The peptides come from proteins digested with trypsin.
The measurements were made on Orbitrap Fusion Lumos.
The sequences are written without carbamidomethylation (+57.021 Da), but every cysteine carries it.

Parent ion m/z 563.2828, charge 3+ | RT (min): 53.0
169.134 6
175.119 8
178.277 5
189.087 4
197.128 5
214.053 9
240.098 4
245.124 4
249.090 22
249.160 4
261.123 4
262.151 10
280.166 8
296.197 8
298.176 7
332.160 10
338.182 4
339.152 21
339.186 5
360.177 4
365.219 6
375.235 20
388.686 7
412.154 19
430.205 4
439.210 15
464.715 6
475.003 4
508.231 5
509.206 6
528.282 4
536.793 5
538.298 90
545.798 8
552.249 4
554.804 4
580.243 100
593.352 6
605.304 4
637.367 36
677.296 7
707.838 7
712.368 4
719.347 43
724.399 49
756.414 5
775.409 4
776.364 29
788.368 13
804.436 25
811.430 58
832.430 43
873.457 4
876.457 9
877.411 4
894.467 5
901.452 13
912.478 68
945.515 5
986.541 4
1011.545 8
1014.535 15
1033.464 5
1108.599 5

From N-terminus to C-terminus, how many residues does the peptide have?
15 amino acid residues.

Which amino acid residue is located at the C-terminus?
Arginine, written R.

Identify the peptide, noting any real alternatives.
TM(+15.99)YPAPVTSSVYLSR
Estimated confidence: 99%

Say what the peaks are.
169.134 -> PV-CO internal; 175.119 -> y1; 189.087 -> TS internal; 197.128 -> PV internal; 245.124 -> y2-NH3; 249.090 -> b2; 261.123 -> YP internal; 262.151 -> y2; 280.166 -> PVT-H2O internal; 298.176 -> PVT internal; 332.160 -> YPA internal; 365.219 -> PAPV internal; 375.235 -> y3; 412.154 -> b3; 509.206 -> b4; 538.298 -> y4; 545.798 -> y10-H2O++; 552.249 -> a5; 554.804 -> y10++; 580.243 -> b5; 637.367 -> y5; 677.296 -> b6; 712.368 -> b7-CH4SO; 724.399 -> y6; 776.364 -> b7; 811.430 -> y7; 877.411 -> b8; 894.467 -> y8-H2O; 912.478 -> y8; 1011.545 -> y9; 1033.464 -> b10-H2O; 1108.599 -> y10